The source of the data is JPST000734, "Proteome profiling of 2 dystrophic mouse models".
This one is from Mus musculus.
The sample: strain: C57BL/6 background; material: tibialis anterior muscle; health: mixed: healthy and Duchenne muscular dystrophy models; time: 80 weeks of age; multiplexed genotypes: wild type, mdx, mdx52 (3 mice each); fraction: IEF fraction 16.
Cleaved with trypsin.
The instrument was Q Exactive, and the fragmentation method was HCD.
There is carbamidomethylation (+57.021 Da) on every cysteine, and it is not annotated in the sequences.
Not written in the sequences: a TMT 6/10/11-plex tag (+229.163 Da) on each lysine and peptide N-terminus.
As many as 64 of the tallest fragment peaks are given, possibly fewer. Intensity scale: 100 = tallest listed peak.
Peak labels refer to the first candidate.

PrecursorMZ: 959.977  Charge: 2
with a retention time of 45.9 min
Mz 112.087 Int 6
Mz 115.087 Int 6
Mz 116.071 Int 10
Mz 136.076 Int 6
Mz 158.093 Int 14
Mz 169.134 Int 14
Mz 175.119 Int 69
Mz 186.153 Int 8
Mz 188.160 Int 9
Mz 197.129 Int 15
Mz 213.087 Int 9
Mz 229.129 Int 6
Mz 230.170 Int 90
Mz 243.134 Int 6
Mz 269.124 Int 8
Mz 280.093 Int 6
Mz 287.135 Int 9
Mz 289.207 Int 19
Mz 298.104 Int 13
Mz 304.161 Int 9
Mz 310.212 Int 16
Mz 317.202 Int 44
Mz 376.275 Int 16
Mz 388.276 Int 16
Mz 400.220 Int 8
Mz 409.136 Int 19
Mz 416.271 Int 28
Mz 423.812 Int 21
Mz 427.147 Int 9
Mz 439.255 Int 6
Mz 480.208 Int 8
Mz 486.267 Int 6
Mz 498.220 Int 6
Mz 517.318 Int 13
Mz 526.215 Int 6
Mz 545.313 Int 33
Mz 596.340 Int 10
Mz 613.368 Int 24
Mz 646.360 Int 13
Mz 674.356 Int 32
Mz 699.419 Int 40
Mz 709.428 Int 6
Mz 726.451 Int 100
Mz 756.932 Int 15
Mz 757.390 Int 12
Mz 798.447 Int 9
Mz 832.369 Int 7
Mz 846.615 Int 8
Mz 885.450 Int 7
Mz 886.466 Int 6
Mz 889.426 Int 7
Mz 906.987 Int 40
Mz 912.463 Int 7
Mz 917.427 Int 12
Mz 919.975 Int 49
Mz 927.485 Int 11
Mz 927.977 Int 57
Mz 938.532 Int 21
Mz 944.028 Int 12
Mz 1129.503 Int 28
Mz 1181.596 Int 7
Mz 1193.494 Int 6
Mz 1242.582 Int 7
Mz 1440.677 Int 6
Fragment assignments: 175.119 (y1), 304.161 (y2), 613.368 (y5), 726.451 (y6), 938.532 (y8), 317.202 (b1), 416.271 (b2), 545.313 (b3), 674.356 (b4), 1193.494 (b8), 158.093 (y1-NH3), 287.135 (y2-NH3), 400.220 (y3-NH3), 596.340 (y5-NH3), 709.428 (y6-NH3), 1181.596 (y10-CH4SO), 757.390 (b5-CH4SO), 917.427 (b6-CH4SO), 1129.503 (b8-CH4SO), 1242.582 (b9-CH4SO), 289.207 (a1), 388.276 (a2), 517.318 (a3), 646.360 (a4), 927.977 (prec-CH4SO^2), 169.134 (int(PV-CO)), 197.129 (int(PV)), 213.087 (int(PD)), 243.134 (int(LE)), 310.212 (int(IPV)), 439.255 (int(PVLE)), 112.087 (imm(R-NH3)), 230.170 (cleaved tag)
Candidate: SVEEM[Oxidation]CPDIPVLER
Estimated confidence: 99%
Mods: oxidation on M5
Molecular formula: C78[13C]4H136N19[15N]O28S2
Bond coverage: 9 of 13
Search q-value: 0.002
Protein match: Ryanodine receptor 1 (Ryr1, E9PZQ0)
Neutral mass: 1917.939 Da